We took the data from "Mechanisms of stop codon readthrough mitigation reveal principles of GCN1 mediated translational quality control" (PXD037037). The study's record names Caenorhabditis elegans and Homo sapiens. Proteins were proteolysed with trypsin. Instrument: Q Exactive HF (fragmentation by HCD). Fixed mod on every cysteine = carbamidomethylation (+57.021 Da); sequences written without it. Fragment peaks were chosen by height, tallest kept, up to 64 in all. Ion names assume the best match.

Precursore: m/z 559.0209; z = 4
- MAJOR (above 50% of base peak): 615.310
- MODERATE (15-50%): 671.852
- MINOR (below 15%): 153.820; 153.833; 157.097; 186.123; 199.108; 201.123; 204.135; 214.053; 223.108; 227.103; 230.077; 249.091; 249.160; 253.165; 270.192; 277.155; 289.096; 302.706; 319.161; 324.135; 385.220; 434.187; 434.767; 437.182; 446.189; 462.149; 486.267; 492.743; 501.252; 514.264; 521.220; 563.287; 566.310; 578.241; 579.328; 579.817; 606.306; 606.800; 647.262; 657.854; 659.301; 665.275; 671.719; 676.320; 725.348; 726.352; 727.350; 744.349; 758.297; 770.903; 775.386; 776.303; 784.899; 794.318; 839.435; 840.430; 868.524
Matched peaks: y2-H2O 186.123; int PE-CO 199.108; y2 204.135; int PE 227.103; b2-NH3 253.165; b2 270.192; y3 319.161; y7-H2O++ 324.135; b3 385.220; y4 434.187; y9-H2O++ 437.182; y9++ 446.189; a4 486.267; b8-NH3++ 492.743; b8++ 501.252; b4 514.264; y5 521.220; y6 578.241; b10-H2O++ 606.306; b10-NH3++ 606.800; b5 615.310; y7-H2O 647.262; y7 665.275; b11++ 671.852; b6 744.349; y8-H2O 776.303; b13++ 784.899; y8 794.318
Interpretation: LRDETETRIDLPESGSDDGK
Conf.: 99%
Modifications: none; Formula: C90H149N27O39; Calculated mass: 2232.0506 Da; Explained intensity: 77%; Bond coverage: 14 of 19; Protein: K Homology domain-containing protein (vgln-1, Q17832); Location: 590-609; Species: Caenorhabditis elegans; Order taken from the database: L1-R2, T7-R8, I9-L11, G19-K20